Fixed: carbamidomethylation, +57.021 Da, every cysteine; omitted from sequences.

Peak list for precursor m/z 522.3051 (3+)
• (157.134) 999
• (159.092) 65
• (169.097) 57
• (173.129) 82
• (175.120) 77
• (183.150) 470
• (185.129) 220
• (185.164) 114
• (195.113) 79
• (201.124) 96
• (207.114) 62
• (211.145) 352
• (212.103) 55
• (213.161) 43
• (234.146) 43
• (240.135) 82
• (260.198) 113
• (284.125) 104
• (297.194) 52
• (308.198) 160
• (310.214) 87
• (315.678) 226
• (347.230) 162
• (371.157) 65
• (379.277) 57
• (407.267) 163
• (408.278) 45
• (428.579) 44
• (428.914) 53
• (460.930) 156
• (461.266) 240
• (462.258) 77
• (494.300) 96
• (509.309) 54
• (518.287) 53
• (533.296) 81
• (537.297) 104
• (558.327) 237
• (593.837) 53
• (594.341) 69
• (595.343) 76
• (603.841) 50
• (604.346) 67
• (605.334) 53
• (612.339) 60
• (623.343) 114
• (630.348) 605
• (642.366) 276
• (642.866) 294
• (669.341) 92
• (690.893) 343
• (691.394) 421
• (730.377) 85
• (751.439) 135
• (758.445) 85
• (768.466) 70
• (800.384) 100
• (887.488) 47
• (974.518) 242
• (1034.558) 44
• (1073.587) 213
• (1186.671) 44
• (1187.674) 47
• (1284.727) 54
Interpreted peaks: 157.13 a2+ | 169.10 int PA | 173.13 int SL-CO | 183.15 int LP-CO | 185.13 b2+ | 185.16 int IV-CO | 195.11 int PP | 201.12 int SL | 211.15 int LP | 213.16 int IV | 260.20 y2+ | 284.13 int PAD | 297.19 int KPA | 308.20 int LPP | 310.21 int PIV | 315.68 y6++ | 347.23 y3+ | 371.16 int PADS | 407.27 int PPIV | 428.58 y12+++ | 428.91 y12+++ 13C | 460.93 y13+++ | 461.27 y13+++ 13C | 462.26 y4+ | 494.30 int PPIVS | 533.30 y5+ | 537.30 y10++ | 593.84 y11++ | 594.34 y11++ 13C | 612.34 y6-H2O+ | 623.34 int PPIVSE | 630.35 y6+ | 642.37 y12++ | 642.87 y12++ 13C | 690.89 y13++ | 691.39 y13++ 13C | 758.45 y7+ | 887.49 y8+ | 974.52 y9+ | 1073.59 y10+ | 1186.67 y11+ | 1187.67 y11+ 13C
Leading candidate: ALPPIVSEKPADSLK
Match confidence: 99%
Monoisotopic mass: 1563.8872 Da; Precursor mass error: +4.0 ppm; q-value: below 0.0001; Source protein: Carboxylesterase (732947, Q1HQ05); Neutral mass: 1563.893 Da; Stretches of unproven order: A1-L2, L14-K15

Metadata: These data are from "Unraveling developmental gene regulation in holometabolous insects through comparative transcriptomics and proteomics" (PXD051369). organism=Bombyx mori. Sample conditions: material: whole animal; time: pupa, day 3 post-pupation; stage: pupa. Proteolysis: trypsin. Mass spectrometer Orbitrap Exploris 480, fragmentation HCD.